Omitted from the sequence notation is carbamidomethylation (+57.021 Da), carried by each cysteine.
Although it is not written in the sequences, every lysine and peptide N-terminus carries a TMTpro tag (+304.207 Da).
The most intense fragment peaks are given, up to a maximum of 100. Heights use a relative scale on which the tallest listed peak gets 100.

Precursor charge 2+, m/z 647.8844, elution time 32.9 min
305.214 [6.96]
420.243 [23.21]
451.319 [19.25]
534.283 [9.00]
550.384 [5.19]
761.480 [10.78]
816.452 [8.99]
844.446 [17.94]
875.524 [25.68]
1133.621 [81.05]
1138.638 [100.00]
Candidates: {"DGGPNVK": "99%"}
Modifications: only the fixed ones
Elemental formula: C44[13C]14H97N11[15N]4O17
Theoretical neutral mass: 1293.7538 Da
Mass error: +0.3 ppm
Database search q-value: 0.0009
Protein: SWI/SNF complex subunit SMARCC2 (SMARCC2, Q8TAQ2)
Protein positions: 7-13
Taxon: Homo sapiens
Observed mass: 1293.754 Da
Order not fixed by the main ion series: P4-N5
Matched peaks: 305.214 -> tag ion, 420.243 -> b1, 451.319 -> y1, 534.283 -> b3, 550.384 -> y2, 761.480 -> y4, 816.452 -> a6, 844.446 -> b6, 875.524 -> y6

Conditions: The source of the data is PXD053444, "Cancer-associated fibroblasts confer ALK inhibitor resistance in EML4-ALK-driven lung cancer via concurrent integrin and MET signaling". Species of origin: Homo sapiens. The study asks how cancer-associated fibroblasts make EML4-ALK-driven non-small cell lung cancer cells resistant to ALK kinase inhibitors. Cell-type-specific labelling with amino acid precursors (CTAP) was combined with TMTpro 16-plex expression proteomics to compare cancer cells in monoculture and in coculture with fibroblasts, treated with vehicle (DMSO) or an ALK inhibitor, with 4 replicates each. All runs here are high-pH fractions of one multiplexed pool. Conditions of this sample: run type: fraction series; extract: whole proteome (no phospho-enrichment); tmt channels: vehicle (DMSO) or ALK inhibitor (AL1), monoculture or coculture with fibroblasts, 4 replicates each; fraction: 12. Proteolysis was carried out with trypsin. Instrument used: Q Exactive.